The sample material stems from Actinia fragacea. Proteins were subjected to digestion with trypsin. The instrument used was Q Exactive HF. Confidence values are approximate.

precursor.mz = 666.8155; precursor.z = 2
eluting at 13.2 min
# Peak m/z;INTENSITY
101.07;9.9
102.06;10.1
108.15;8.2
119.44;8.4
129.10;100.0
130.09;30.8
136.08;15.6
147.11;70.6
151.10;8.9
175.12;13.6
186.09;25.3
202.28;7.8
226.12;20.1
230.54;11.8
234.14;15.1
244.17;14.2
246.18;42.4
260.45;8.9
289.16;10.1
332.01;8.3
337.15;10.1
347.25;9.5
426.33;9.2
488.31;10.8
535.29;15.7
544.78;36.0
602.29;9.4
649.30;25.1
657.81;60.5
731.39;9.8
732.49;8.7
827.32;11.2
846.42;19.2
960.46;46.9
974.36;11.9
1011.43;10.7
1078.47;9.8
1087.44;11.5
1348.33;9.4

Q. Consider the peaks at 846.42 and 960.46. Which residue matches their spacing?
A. The gap amounts to 114.04; the matching residue is asparagine (N) at residue mass 114.04.

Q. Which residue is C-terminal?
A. Lysine, K.

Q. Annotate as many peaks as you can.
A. y1 = 147.11, y2 = 246.18, y4 = 488.31, y6 = 731.39, y7 = 846.42, y8 = 960.46, y9++ = 544.78, y10++ = 602.29, b8 = 974.36, b9 = 1087.44, y1-H2O = 129.10, y1-NH3 = 130.09, b7-H2O = 827.32, a1 = 102.06, prec-H2O++ = 657.81

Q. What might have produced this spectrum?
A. EDKNDNEELVK
ID confidence: 0.99

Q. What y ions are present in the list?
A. y1, y2, y4, y6, y7, y8, y9 and y10.